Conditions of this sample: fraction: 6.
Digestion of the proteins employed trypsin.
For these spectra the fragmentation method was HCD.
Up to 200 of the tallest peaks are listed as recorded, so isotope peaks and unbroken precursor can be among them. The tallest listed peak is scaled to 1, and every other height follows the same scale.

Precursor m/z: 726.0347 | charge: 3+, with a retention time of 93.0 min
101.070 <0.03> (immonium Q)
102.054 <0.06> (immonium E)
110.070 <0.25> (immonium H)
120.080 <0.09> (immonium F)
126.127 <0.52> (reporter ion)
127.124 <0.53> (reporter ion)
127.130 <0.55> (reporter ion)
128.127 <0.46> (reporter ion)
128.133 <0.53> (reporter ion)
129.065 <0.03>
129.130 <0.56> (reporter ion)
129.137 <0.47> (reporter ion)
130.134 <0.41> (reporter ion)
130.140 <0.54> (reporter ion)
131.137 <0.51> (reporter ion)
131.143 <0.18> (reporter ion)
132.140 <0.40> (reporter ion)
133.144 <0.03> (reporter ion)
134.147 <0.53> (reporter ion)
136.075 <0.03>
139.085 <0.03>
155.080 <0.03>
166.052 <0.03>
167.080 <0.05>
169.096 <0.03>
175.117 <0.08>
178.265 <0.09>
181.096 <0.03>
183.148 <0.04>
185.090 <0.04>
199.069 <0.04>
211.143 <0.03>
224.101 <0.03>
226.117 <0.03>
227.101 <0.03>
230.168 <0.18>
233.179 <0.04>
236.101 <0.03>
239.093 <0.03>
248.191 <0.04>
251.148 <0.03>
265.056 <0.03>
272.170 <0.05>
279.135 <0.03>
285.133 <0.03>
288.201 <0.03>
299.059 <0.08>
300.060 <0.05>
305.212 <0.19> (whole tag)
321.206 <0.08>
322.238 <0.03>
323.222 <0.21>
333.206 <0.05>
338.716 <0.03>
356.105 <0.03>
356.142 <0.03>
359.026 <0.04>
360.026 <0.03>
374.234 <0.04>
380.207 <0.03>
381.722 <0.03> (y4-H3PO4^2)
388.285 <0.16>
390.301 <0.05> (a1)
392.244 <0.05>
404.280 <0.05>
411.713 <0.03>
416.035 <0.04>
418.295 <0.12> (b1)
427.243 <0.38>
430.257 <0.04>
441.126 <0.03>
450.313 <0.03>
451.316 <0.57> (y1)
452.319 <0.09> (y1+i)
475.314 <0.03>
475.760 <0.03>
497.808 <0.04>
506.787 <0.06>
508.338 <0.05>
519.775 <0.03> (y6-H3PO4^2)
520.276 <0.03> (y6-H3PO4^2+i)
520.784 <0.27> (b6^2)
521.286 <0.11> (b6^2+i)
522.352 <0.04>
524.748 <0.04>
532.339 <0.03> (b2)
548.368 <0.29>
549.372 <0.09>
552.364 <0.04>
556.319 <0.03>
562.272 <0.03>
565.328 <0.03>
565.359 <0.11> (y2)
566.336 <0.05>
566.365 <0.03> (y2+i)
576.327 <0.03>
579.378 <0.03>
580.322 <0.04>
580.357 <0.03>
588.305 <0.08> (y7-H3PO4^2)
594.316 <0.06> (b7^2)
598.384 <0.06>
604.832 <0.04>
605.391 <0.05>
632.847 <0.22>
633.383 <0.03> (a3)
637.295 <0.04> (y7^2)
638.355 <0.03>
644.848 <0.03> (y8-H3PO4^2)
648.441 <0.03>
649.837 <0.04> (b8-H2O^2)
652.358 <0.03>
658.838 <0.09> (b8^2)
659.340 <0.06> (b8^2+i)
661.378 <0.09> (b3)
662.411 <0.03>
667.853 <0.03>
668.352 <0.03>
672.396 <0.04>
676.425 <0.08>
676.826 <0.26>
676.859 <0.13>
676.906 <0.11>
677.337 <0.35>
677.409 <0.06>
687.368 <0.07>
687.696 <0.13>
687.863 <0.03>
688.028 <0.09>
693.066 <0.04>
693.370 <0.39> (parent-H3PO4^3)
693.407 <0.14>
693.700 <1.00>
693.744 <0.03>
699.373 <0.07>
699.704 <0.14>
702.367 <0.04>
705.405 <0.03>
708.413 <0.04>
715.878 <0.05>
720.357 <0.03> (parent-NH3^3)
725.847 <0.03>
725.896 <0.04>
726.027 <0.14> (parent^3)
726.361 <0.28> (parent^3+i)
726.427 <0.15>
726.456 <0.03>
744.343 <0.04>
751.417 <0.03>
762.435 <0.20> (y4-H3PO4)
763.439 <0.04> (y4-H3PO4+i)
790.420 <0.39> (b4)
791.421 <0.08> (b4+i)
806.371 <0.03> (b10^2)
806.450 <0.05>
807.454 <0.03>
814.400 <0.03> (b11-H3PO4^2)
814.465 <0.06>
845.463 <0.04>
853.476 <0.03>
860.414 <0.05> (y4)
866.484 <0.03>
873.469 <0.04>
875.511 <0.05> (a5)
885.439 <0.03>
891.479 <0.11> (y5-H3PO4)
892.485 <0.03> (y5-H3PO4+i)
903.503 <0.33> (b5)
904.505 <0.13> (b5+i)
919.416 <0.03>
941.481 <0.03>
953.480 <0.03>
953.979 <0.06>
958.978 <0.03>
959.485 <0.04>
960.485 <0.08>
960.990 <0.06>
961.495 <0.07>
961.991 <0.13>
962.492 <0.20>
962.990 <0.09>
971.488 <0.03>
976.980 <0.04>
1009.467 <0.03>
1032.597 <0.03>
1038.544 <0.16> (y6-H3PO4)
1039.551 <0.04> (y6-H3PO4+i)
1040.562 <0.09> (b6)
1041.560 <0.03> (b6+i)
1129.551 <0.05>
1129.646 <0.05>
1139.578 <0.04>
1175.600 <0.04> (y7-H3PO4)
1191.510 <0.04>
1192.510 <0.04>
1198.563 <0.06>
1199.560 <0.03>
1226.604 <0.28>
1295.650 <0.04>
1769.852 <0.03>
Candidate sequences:
1. (tmtpro)-INEEIHFES(ph)QNK(tmtpro) [98%]
Error: -1.6 ppm; Bond coverage: 10 of 11; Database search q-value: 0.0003; Neutral mass: 2175.082 Da; Stretches of unproven order: S9-Q10